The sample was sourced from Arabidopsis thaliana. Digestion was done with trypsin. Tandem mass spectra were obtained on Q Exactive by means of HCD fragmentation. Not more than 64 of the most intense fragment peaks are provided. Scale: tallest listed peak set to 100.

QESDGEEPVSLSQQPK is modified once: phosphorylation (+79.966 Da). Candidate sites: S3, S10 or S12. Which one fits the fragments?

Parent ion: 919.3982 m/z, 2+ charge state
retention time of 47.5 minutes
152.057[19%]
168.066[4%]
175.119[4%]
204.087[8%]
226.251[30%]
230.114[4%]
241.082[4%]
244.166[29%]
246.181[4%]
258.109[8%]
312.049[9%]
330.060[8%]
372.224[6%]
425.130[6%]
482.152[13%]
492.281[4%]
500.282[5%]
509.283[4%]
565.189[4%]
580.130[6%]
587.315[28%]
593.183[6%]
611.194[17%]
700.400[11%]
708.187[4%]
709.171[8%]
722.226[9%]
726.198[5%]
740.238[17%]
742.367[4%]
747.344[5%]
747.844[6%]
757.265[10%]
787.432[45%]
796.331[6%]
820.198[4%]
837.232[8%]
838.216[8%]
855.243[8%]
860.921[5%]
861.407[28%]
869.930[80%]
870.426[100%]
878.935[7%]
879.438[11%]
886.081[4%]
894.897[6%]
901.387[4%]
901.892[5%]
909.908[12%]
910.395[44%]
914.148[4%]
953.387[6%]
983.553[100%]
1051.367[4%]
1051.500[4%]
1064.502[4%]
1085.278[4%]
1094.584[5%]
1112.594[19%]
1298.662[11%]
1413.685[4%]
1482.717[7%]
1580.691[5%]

Site = S3; peptide = QES(ph)DGEEPVSLSQQPK. Checked against y7+ at 787.432, y9+ at 983.553 and y10+ at 1112.594: S3 fits, no fit for S10. y5+ at 587.315, y7+ at 787.432 and y9+ at 983.553 can be explained by S3 but not by S12.

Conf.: 0.99
Fragment ions: y2+ = 244.166; y3+ = 372.224; y4+ = 500.282; y5+ = 587.315; y6+ = 700.400; y7+ = 787.432; y9+ = 983.553; y9++ = 492.281; y10+ = 1112.594; y12+ = 1298.662; y13+ = 1413.685; y14+ = 1580.691; b2+ = 258.109; b6+ = 726.198; b7+ = 855.243; b9+ = 1051.367; y10-H2O+ = 1094.584; y14-H3PO4+ = 1482.717; b2-NH3+ = 241.082; b5-NH3+ = 580.130; b6-H2O+ = 708.187; b6-NH3+ = 709.171; b7-H3PO4+ = 757.265; b7-H2O+ = 837.232; b7-NH3+ = 838.216; b9-H3PO4+ = 953.387; a2+ = 230.114; precursor-H2O++ = 910.395